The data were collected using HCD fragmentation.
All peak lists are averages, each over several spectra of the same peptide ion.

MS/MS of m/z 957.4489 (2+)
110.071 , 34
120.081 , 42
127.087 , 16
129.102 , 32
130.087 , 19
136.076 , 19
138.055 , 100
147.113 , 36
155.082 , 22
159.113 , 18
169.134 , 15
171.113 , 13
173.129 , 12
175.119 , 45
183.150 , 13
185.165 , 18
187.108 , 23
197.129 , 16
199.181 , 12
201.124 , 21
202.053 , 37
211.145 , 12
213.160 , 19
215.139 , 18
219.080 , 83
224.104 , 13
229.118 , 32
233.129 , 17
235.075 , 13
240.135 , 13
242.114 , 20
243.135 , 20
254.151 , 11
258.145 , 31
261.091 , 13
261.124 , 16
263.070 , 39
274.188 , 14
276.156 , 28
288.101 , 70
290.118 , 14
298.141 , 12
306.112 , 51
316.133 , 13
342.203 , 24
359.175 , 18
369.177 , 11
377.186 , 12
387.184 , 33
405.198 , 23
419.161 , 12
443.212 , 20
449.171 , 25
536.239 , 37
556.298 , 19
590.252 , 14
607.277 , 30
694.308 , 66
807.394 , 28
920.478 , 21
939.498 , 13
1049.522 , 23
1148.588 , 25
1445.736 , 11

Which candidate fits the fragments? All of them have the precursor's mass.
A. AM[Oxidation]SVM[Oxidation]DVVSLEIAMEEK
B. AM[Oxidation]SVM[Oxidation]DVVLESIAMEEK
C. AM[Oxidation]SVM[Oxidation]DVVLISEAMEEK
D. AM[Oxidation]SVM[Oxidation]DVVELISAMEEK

Option: D; peptide: AM[Oxidation]SVM[Oxidation]DVVELISAMEEK. Matched b and y ions by option: 9 for A, 10 for B, 9 for C and 12 for D.

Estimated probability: 99%
Interpreted peaks: 219.080: b2 | 288.101: b3-H2O | 694.308: y6 | 306.112: b3 | 536.239: y4 | 147.113: y1 | 387.184: y3-H2O | 129.102: y1-H2O | 258.145: y2-H2O | 607.277: y5 | 807.394: y7 | 276.156: y2 | 1148.588: y10 | 449.171: internal-SVM[Oxidation]D | 342.203: internal-VEL | 1049.522: y9 | 405.198: y3 | 155.082: b2-CH4SO | 920.478: y8 | 443.212: internal-DVVE | 242.114: b3-CH4SO | 130.087: y1-NH3 | 290.118: internal-SAM | 590.252: y5-NH3 | 419.161: internal-SAME | 1445.736: y13-CH4SO